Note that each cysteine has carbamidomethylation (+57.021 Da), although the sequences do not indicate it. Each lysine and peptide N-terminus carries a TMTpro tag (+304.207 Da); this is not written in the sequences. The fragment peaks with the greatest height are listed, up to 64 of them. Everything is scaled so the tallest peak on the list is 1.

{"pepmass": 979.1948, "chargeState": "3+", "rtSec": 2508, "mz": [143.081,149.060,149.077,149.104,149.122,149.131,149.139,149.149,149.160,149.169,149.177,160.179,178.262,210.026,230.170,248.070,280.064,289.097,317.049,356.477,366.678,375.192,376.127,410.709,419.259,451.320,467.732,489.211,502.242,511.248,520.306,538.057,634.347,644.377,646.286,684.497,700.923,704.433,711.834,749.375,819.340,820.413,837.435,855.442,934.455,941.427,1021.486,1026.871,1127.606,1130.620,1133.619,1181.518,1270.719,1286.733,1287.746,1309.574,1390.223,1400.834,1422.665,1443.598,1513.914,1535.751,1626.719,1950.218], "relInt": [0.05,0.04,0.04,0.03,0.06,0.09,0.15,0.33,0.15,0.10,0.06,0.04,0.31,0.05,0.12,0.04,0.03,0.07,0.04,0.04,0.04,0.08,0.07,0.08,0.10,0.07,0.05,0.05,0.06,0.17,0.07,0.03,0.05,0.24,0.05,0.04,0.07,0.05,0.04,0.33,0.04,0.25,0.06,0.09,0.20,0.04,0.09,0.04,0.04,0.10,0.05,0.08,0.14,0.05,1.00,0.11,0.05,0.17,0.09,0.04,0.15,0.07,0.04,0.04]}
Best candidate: NTNDANSCQIIIPQNQVNRK [99%]
Mods: only the fixed ones
Monoisotopic mass: 2934.5591 Da
Backbone bonds with an ion: 13 of 19
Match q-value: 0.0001
Residues whose order the peaks leave open: P13-R19
Fragment annotation: 248.07: int SC | 289.10: int CQ | 376.13: int SCQ | 419.26: b1 | 451.32: y1 | 489.21: int SCQI | 520.31: b2 | 634.35: b3 | 644.38: y8²⁺ | 700.92: y9²⁺ | 704.43: y3-NH3 | 749.38: b4 | 820.41: b5 | 934.46: b6 | 1021.49: b7 | 1181.52: b8 | 1270.72: y8-NH3 | 1287.75: y8 | 1309.57: b9 | 1400.83: y9 | 1422.67: b10 | 1513.91: y10 | 1535.75: b11

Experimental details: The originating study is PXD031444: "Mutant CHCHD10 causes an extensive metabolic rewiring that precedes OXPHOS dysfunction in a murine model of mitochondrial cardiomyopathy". The biological source of the sample is Mus musculus. Conditions of this sample: material: heart. enzyme=trypsin. Fragment spectra were generated by HCD and measured on Orbitrap Fusion Lumos.